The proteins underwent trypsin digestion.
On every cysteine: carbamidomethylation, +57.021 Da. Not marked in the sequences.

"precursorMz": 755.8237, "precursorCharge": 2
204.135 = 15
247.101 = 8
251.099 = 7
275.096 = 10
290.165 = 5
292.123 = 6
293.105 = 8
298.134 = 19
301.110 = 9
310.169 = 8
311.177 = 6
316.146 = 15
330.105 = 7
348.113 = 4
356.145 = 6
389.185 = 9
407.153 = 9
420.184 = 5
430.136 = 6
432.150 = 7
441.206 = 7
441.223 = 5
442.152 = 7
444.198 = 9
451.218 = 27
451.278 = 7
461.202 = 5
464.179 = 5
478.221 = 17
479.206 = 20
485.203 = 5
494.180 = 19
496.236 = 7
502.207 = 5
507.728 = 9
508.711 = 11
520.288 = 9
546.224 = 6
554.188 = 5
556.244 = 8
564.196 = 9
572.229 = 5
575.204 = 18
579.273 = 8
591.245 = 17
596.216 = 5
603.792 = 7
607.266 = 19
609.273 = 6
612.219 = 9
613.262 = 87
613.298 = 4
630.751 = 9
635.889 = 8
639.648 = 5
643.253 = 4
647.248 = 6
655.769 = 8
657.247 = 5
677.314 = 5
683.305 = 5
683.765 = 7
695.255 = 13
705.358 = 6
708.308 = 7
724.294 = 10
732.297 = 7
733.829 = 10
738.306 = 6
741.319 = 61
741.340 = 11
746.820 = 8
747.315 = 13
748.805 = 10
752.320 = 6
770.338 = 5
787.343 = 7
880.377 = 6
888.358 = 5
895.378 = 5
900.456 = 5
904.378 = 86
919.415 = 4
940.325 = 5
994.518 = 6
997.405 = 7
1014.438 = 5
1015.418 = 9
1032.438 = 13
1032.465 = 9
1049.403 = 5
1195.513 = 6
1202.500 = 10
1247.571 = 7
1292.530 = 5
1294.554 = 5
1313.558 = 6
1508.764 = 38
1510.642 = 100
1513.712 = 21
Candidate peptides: {"LSDYQYQGDMYK": 0.99}
Modifications: none
Molecular formula: C67H95N15O23S
Theoretical neutral mass: 1509.6446 Da
Intensity explained: 53%
Backbone bonds with an ion: 9 of 11
Marked peaks:
298.13  b3-H2O
301.11  int. QGD
310.17  y2
316.15  b3
407.15  int. DYQ
420.18  int. QYQ
432.15  int. QGDM
441.22  y3
451.22  a4
461.20  b4-H2O
464.18  int. YQGD
479.21  b4
507.73  y8-H2O^2
556.24  y4
579.27  a5
607.27  b5
613.26  y5
647.25  y10-NH3^2
655.77  y10^2
724.29  y6-NH3
741.32  y6
746.82  prec-H2O^2
747.32  prec-NH3^2
752.32  b6-H2O
770.34  b6
880.38  b7-H2O
904.38  y7
1014.44  y8-H2O
1015.42  y8-NH3
1032.44  y8
1195.51  y9
1292.53  y10-H2O
1510.64  prec